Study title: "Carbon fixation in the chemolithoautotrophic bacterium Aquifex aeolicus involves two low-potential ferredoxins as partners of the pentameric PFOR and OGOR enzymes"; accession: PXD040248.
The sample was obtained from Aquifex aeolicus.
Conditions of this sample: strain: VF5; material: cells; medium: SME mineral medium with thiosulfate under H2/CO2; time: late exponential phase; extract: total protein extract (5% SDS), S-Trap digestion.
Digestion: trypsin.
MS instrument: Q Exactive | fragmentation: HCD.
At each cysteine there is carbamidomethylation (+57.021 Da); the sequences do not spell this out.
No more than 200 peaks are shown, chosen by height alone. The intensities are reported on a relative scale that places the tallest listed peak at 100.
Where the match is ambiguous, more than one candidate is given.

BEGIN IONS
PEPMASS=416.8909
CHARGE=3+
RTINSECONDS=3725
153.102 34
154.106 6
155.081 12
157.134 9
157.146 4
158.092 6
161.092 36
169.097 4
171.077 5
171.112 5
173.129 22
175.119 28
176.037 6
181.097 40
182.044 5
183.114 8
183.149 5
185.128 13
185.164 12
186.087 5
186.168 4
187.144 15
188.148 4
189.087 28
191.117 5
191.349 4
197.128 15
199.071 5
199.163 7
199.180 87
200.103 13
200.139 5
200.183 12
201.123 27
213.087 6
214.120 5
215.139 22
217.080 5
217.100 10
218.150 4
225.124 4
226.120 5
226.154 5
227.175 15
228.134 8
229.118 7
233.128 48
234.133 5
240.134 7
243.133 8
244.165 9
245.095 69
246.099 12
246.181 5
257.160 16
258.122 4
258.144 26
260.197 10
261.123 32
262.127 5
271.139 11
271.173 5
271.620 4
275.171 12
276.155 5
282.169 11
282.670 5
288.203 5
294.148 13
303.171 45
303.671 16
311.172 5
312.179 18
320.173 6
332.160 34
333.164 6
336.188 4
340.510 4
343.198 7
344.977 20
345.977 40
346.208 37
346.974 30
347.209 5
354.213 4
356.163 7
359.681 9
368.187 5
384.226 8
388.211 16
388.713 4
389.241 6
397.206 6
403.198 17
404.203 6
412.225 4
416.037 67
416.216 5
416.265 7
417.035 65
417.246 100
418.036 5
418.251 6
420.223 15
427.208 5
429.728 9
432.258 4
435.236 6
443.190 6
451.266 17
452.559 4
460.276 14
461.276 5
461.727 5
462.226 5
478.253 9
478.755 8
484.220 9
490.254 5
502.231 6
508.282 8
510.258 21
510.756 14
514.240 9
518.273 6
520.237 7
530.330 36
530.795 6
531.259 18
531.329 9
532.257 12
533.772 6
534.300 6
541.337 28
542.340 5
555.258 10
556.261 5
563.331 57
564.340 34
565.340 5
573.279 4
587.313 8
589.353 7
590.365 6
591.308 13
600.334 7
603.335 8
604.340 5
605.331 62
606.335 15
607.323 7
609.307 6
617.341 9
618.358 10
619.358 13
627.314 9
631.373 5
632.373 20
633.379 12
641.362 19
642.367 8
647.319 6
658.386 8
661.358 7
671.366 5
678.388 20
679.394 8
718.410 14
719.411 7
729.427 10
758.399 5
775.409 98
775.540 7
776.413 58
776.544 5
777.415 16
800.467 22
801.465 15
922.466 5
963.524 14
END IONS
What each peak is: 161.092 [a2], 171.077 [b2-H2O], 189.087 [b2], 257.160 [y2-H2O], 258.144 [a3], 275.171 [y2], 346.208 [y3], 347.209 [y3 M+1], 502.231 [b5-H2O], 520.237 [b5], 530.330 [y5], 530.795 [y10++], 531.329 [y5 M+1], 641.362 [y6-NH3], 642.367 [y6-NH3 M+1], 658.386 [y6], 729.427 [y7], 800.467 [y8], 801.465 [y8 M+1], 963.524 [y9]
ID: STPYAAQLAAQK
Probability correct: 0.99
Modifications: none | Mass error: -0.1 ppm | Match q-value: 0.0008 | Protein: Small ribosomal subunit protein uS11 (rpsK, O66485) | Measured neutral mass: 1247.651 Da | Order not shown by the fragments: S1-T2, L8-A9, Q11-K12